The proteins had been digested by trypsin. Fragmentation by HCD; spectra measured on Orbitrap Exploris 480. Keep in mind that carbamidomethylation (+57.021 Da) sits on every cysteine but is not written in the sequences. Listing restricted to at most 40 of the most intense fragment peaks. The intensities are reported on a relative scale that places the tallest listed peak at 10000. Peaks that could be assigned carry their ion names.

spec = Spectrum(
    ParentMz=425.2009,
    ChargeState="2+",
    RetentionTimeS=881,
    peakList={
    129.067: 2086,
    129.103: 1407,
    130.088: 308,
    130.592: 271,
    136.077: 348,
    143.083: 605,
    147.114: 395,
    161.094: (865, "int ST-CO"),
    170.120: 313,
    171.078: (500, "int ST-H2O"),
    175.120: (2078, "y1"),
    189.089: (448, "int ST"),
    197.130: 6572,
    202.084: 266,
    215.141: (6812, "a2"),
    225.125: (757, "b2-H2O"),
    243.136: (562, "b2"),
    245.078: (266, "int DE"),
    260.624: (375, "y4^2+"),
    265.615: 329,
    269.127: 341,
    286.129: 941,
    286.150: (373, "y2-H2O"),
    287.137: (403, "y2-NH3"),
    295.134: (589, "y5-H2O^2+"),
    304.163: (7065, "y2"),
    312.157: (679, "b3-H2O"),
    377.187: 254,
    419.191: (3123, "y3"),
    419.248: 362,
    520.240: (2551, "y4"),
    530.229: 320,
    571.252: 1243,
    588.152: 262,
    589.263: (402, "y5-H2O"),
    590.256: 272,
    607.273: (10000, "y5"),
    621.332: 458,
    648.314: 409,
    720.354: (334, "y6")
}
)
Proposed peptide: EISTDER
Estimated confidence: 0.99
Chemical formula: C33H56N10O16; Explained intensity: 68%; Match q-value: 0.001